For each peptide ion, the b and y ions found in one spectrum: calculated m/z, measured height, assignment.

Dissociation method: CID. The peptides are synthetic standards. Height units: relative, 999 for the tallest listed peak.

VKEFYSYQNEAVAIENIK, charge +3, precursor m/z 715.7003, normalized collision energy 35
ion at 252.644, 10 b4^2
ion at 260.197, 10 y2
ion at 344.205, 20 y6^2
ion at 357.213, 30 b3
ion at 374.240, 40 y3
ion at 393.740, 50 y7^2
ion at 503.282, 190 y4
ion at 504.282, 80 b4
ion at 523.253, 20 b8^2
ion at 550.801, 40 y10^2
ion at 614.830, 60 y11^2
ion at 616.366, 420 y5
ion at 644.796, 250 b10^2
ion at 667.345, 150 b5
ion at 680.314, 300 b11^2
ion at 687.404, 999 y6
ion at 729.849, 100 b12^2
ion at 739.878, 30 y13^2
ion at 754.377, 30 b6
ion at 765.367, 180 b13^2
ion at 786.472, 440 y7
ion at 821.909, 170 b14^2
ion at 857.509, 330 y8
ion at 886.430, 50 b15^2
ion at 894.944, 20 y15^2
ion at 917.440, 70 b7
ion at 959.465, 70 y16^2
ion at 986.552, 50 y9
ion at 999.994, 60 b17^2
ion at 1045.499, 70 b8
ion at 1100.595, 40 y10
ion at 1159.542, 20 b9
ion at 1288.584, 20 b10
ion at 1359.622, 30 b11

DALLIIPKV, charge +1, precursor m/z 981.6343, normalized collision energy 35
ion at 300.155, 180 b3
ion at 343.234, 230 y3
ion at 413.239, 599 b4
ion at 456.318, 180 y4
ion at 526.324, 999 b5
ion at 569.402, 60 y5
ion at 639.408, 380 b6
ion at 682.486, 40 y6
ion at 736.460, 20 b7
ion at 795.570, 20 y7
ion at 864.555, 30 b8
ion at 866.607, 120 y8

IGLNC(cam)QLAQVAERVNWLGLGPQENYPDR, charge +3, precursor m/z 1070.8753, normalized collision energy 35
ion at 332.656, 20 y5^2
ion at 387.199, 130 y3
ion at 397.177, 30 y6^2
ion at 398.240, 50 b4
ion at 509.733, 100 y8^2
ion at 538.244, 90 y9^2
ion at 550.262, 100 y4
ion at 558.270, 30 b5
ion at 594.786, 40 y10^2
ion at 623.297, 80 y11^2
ion at 664.305, 160 y5
ion at 679.839, 20 y12^2
ion at 686.329, 90 b6
ion at 727.383, 90 b13^2
ion at 772.878, 90 y13^2
ion at 776.917, 200 b14^2
ion at 793.348, 120 y6
ion at 799.413, 140 b7
ion at 829.900, 60 y14^2
ion at 833.938, 140 b15^2
ion at 870.450, 160 b8
ion at 879.434, 50 y15^2
ion at 921.406, 20 y7
ion at 926.978, 619 b16^2
ion at 957.484, 280 y16^2
ion at 983.520, 480 b17^2
ion at 998.509, 190 b9
ion at 1012.031, 380 b18^2
ion at 1018.459, 759 y8
ion at 1022.006, 170 y17^2
ion at 1057.524, 350 y18^2
ion at 1075.480, 80 y9
ion at 1097.083, 110 b20^2
ion at 1097.577, 200 b10
ion at 1107.059, 440 y19^2
ion at 1145.610, 30 b21^2
ion at 1168.614, 120 b11
ion at 1171.088, 400 y20^2
ion at 1188.564, 250 y10
ion at 1206.606, 649 y21^2
ion at 1209.639, 70 b22^2
ion at 1245.586, 999 y11
ion at 1263.148, 759 y22^2
ion at 1274.161, 180 b23^2
ion at 1297.657, 60 b12
ion at 1327.178, 549 y23^2
ion at 1331.182, 150 b24^2
ion at 1358.670, 310 y12
ion at 1407.193, 150 y24^2
ion at 1412.714, 200 b25^2
ion at 1453.758, 60 b13
ion at 1461.240, 20 b26^2
ion at 1464.214, 90 y25^2
ion at 1518.753, 40 b27^2
ion at 1520.756, 60 y26^2
ion at 1544.749, 130 y13
ion at 1549.267, 60 y27^2
ion at 1552.826, 100 b14
ion at 1658.792, 50 y14
ion at 1666.869, 70 b15
ion at 1757.861, 20 y15
ion at 1852.949, 50 b16
ion at 1966.033, 50 b17

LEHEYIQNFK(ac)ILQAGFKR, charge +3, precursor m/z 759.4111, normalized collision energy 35
ion at 380.193, 30 b3
ion at 410.245, 20 y7^2
ion at 466.787, 20 y8^2
ion at 507.304, 50 y4
ion at 509.235, 40 b4
ion at 514.246, 10 b8^2
ion at 551.840, 30 y9^2
ion at 578.341, 70 y5
ion at 587.780, 999 b9^2
ion at 625.374, 30 y10^2
ion at 672.299, 100 b5
ion at 672.833, 40 b10^2
ion at 682.396, 20 y11^2
ion at 706.399, 70 y6
ion at 729.375, 50 b11^2
ion at 746.425, 60 y12^2
ion at 785.383, 40 b6
ion at 802.967, 130 y13^2
ion at 819.484, 110 y7
ion at 884.499, 330 y14^2
ion at 885.465, 50 b14^2
ion at 913.441, 30 b7
ion at 932.568, 80 y8
ion at 949.020, 310 y15^2
ion at 987.510, 20 b16^2
ion at 1017.550, 80 y16^2
ion at 1027.484, 20 b8
ion at 1051.557, 20 b17^2
ion at 1102.673, 40 y9
ion at 1174.553, 30 b9
ion at 1344.658, 20 b10